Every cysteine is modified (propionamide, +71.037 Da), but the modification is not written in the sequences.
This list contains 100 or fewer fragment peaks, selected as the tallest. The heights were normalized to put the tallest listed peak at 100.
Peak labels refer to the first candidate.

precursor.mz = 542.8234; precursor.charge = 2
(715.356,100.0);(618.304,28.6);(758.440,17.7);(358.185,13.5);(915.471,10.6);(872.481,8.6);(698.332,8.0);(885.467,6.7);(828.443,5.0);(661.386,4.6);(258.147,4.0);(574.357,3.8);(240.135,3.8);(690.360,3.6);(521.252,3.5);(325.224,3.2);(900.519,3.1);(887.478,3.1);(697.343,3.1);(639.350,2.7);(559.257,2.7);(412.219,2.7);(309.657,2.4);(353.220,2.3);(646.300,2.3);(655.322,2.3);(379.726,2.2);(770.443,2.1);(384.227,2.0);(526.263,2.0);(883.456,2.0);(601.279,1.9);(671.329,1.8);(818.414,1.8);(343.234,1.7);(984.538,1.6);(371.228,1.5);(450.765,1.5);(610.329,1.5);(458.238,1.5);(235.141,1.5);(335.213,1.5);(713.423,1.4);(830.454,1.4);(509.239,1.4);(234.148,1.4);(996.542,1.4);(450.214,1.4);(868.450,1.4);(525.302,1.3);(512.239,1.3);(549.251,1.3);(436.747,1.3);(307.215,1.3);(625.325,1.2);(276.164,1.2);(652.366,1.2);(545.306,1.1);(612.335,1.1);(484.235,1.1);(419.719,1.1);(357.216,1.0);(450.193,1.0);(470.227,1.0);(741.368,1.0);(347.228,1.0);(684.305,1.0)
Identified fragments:
* 234.148 = y2 +SK
* 347.228 = y3 +I
* 574.357 = y6 +GGL
* 661.386 = y7 +S
* 758.440 = y8 +P
* 379.726 = y8^2
* 872.481 = y9 +N
* 436.747 = y9^2
* 625.325 = b7
Top hit: VINPSGGLISK
Assignment confidence: 0.90
PTMs: none; Calculated monoisotopic mass: 1083.6288 Da; Error: +3.2 ppm; Bonds covered: 7 of 10; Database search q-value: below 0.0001; Organism: Homo sapiens; Peptide ends: one end was not made by the enzyme; Order not fixed by the main ion series: V1-I2, S10-K11

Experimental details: The sample derives from Homo sapiens. Sample conditions: material: cerebral cortex; clinical group: chronic traumatic encephalopathy; extract: sarkosyl-insoluble fraction. The enzyme used for digestion was trypsin. The spectra were recorded on timsTOF Pro.